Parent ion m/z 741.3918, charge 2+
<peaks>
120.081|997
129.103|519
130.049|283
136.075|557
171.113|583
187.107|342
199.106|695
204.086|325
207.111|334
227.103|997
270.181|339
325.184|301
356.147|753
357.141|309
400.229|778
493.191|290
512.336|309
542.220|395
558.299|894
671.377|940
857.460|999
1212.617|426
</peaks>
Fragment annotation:
- y4, 400.229
- y6 +GT, 558.299
- y7 +L, 671.377
- y8 +W, 857.460
- y11 +PEE, 1212.617
- b2 +IG, 171.113
- b3 +V, 270.181
- int TP, 199.106
- int PE, 227.103
- int PEE, 356.147
Top hit: IGVPEEWLGTPAGR
Confidence: 0.90
Runners-up: none in contention
Modified residues: none; Chemical formula: C67H104N18O20; Monoisotopic mass: 1480.7674 Da; Error: +1.1 ppm; Bond coverage: 6 of 13; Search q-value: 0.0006

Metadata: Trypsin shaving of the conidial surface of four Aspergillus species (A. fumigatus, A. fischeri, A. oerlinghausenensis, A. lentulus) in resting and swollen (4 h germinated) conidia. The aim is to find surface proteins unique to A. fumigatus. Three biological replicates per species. Peptides were produced with trypsin as the protease. Data were collected on Q Exactive HF.